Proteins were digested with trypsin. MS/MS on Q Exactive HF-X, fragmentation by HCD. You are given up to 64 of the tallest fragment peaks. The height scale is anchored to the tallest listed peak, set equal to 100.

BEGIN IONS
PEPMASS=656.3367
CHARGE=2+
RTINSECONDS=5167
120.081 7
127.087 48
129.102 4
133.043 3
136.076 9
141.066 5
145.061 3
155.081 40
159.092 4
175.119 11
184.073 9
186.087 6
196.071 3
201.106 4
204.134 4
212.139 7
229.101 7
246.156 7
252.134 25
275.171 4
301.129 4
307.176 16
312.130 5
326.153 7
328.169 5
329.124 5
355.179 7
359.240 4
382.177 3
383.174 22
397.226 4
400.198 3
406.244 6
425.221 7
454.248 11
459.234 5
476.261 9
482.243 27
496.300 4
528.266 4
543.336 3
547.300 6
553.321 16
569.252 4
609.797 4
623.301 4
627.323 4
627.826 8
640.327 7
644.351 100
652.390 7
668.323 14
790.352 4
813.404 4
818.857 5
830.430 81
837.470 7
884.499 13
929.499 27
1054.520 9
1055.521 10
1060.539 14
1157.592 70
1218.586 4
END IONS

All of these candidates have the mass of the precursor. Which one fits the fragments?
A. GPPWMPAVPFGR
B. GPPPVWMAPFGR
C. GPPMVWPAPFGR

C - GPPMVWPAPFGR. b and y ions matched in the spectrum: 8 for A, 9 for B and 14 for C.

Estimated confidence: confident
Ions assigned:
120.081 → F immonium
127.087 → a2
155.081 → b2
159.092 → W immonium
175.119 → y1
201.106 → internal PM-CO
229.101 → internal PM
252.134 → b3
326.153 → internal PPM
328.169 → internal PMV
355.179 → a4
383.174 → b4
425.221 → internal PPMV
454.248 → a5
459.234 → y4-NH3
476.261 → y4
482.243 → b5
547.300 → y5
627.323 → y6-NH3
627.826 → y11++
640.327 → a6
644.351 → y6
668.323 → b6
813.404 → y7-NH3
830.430 → y7
929.499 → y8
1060.539 → y9
1157.592 → y10
Probably co-isolated: GGAGSGGGSC(cam)YGC(cam)GQVGHLAR, 3+, precursor 655.62. Ions: b3 186.087, y2 246.156, y3 359.240, y4 496.300, y5 553.321, y6 652.390, y8 837.470, y10 1054.520